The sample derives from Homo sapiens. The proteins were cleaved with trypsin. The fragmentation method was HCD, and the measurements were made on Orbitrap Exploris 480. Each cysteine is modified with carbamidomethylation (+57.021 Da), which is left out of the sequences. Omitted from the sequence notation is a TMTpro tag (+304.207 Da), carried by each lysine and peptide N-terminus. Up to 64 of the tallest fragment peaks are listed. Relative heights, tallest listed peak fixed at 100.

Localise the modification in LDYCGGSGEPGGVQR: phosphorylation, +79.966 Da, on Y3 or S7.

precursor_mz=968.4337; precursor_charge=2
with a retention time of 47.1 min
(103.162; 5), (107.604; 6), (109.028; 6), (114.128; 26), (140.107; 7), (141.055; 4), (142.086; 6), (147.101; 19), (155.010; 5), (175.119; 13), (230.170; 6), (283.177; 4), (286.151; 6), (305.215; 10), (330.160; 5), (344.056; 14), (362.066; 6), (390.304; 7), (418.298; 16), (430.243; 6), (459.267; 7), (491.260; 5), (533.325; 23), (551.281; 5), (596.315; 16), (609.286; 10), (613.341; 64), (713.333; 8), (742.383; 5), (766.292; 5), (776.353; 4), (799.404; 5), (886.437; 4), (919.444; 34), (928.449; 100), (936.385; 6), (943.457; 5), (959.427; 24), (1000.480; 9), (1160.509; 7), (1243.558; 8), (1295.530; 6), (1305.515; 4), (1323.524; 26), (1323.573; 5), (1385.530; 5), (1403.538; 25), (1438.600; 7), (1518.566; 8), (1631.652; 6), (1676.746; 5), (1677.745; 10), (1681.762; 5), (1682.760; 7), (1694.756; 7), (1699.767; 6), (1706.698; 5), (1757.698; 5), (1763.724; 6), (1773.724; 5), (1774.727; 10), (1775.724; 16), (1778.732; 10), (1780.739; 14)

With the modification on Y3 there is a fit to b4 at 936.385, y11 at 1000.480 and y12 at 1160.509; with it on S7 there is not. Modified at Y3: LDY(ph)CGGSGEPGGVQR.

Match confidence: confident
Annotated peaks: 175.119 y1 | 286.151 y2-NH3 | 305.215 tag ion | 390.304 a1 | 418.298 b1 | 459.267 y4 | 533.325 b2 | 596.315 y6-NH3 | 613.341 y6 | 742.383 y7 | 776.353 b3 | 799.404 y8 | 886.437 y9 | 919.444 precursor-H3PO4²⁺ | 936.385 b4 | 943.457 y10 | 959.427 precursor-H2O²⁺ | 1000.480 y11 | 1160.509 y12 | 1295.530 a9 | 1305.515 b9-H2O | 1323.524 b9 | 1385.530 y13-H2O | 1403.538 y13 | 1518.566 y14